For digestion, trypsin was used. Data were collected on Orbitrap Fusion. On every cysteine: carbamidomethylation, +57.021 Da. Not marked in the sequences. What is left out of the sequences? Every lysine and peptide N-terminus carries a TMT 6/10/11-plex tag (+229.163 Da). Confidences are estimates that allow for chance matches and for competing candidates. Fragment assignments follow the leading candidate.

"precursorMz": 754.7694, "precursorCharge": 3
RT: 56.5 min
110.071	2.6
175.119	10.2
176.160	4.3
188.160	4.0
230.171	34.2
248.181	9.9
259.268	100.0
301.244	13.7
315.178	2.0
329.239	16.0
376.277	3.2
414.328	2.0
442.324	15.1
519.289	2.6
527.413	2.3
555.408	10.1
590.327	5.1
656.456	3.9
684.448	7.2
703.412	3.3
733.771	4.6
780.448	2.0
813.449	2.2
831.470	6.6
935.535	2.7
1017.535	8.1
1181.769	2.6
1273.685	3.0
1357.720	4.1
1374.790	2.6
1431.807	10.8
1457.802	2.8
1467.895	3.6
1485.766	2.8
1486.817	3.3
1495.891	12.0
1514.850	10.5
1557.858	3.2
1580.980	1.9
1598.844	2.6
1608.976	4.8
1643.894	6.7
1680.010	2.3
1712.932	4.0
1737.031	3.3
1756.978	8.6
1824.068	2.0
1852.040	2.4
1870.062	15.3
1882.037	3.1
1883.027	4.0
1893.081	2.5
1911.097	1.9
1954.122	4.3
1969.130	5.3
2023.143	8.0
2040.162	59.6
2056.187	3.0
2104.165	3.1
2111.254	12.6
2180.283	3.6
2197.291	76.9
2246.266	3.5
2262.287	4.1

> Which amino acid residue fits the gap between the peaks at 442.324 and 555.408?
The spacing comes out at 113.084. That corresponds to leucine or isoleucine (L/I), residue mass 113.084.

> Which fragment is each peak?
m/z 175.12: y1
m/z 230.17: whole tag
m/z 301.24: a1
m/z 329.24: b1
m/z 414.33: a2
m/z 442.32: b2
m/z 519.29: y5
m/z 527.41: a3
m/z 555.41: b3
m/z 590.33: y6
m/z 656.46: a4
m/z 684.45: b4
m/z 703.41: y7
m/z 780.45: b10++
m/z 935.54: b14-H2O++
m/z 1017.54: y10
m/z 1181.77: b7-CH4SO
m/z 1374.79: y11
m/z 1495.89: b10-CH4SO
m/z 1514.85: y13-CH4SO
m/z 1608.98: b11-CH4SO
m/z 1643.89: y14-CH4SO
m/z 1680.01: b12-CH4SO
m/z 1737.03: b13-CH4SO
m/z 1756.98: y15-CH4SO
m/z 1824.07: b14-CH4SO
m/z 1870.06: b14-H2O
m/z 1911.10: b15-CH4SO
m/z 2262.29: p

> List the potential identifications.
* VLLEM[Oxidation]GKGEQIAGSSIR (confidence 0.99)